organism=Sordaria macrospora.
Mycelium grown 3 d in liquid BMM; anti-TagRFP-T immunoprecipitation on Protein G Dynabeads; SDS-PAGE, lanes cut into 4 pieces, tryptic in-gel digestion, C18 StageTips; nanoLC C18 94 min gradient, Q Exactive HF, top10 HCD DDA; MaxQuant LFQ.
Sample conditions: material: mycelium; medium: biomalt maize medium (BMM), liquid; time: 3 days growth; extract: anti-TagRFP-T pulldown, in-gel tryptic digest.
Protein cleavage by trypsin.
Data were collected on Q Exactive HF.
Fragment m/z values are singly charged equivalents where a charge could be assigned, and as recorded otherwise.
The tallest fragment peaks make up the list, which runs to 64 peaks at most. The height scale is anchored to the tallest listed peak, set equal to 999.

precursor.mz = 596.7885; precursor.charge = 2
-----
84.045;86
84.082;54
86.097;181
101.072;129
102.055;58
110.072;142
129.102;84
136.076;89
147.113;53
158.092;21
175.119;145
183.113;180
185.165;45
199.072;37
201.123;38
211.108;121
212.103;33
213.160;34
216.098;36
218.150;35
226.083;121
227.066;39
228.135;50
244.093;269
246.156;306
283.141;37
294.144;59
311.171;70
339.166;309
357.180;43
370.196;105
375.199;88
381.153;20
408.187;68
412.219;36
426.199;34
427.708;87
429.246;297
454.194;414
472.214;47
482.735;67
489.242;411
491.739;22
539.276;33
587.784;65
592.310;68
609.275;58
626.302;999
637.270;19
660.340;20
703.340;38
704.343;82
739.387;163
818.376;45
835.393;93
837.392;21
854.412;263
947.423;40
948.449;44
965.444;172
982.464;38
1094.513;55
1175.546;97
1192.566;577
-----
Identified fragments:
- 175.119: y1
- 246.156: y2
- 375.199: y3
- 489.242: y4
- 626.302: y5
- 739.387: y6
- 370.196: y6^2
- 854.412: y7
- 427.708: y7^2
- 982.464: y8
- 491.739: y8^2
- 211.108: b2
- 339.166: b3
- 454.194: b4
- 704.343: b6
- 818.376: b7
- 947.423: b8
- 158.092: y1-17
- 472.214: y4-17
- 609.275: y5-17
- 837.392: y7-17
- 965.444: y8-17
- 482.735: y8-18^2
- 84.045: a1
- 183.113: a2
- 311.171: a3
- 426.199: a4
- 587.784: p-18^2
- 1192.566: p
- 216.098: internal QD-28
- 228.135: internal VQ
- 244.093: internal QD
- 357.180: internal QDI
- 381.153: internal HNE
- 86.097: immonium L/I
- 101.072: immonium Q
- 102.055: immonium E
- 110.072: immonium H
Best candidate: (-17.03)-QVQDIHNEAR
Assignment confidence: high
Mods: cyclisation to pyroglutamate on the N-terminus; Elemental formula: C49H77N17O18; Precursor mass error: -0.7 ppm; Cleavages seen: 8 of 9; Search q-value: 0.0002